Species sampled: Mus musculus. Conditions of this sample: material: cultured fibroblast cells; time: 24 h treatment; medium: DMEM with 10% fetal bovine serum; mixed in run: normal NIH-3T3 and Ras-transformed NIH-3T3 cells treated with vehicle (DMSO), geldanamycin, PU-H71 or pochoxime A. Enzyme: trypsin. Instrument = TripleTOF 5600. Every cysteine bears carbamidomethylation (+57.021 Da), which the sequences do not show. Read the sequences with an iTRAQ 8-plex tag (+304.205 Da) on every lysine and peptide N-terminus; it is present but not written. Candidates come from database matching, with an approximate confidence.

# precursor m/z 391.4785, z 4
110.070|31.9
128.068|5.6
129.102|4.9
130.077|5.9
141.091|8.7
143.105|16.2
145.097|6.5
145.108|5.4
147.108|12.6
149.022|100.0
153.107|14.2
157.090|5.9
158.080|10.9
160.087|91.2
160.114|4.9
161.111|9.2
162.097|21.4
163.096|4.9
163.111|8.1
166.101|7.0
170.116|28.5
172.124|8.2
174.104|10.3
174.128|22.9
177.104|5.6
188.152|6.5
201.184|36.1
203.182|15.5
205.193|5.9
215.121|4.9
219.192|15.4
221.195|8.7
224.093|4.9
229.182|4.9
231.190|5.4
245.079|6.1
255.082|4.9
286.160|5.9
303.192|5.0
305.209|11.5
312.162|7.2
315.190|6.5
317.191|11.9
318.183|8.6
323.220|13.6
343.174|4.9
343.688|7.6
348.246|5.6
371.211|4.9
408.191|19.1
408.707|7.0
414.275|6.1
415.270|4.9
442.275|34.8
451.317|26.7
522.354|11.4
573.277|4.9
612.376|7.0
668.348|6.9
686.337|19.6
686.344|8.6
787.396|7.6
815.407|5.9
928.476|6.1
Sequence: HEDELLAK
Match confidence: 0.99
Alternatives: none
Modifications: only the fixed ones | Molecular formula: C55[13C]14H115N17[15N]2O21 | Calculated mass: 1561.8925 Da | Matched intensity: 18% | Cleavages seen: 7 of 7 | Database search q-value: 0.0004 | Species: Mus musculus
Fragment annotation:
mz,ion
451.317,y1
522.354,y2
442.275,b1
286.160,b2^2
686.344,b3
408.191,b4^2
928.476,b5
414.275,a1
110.070,immonium H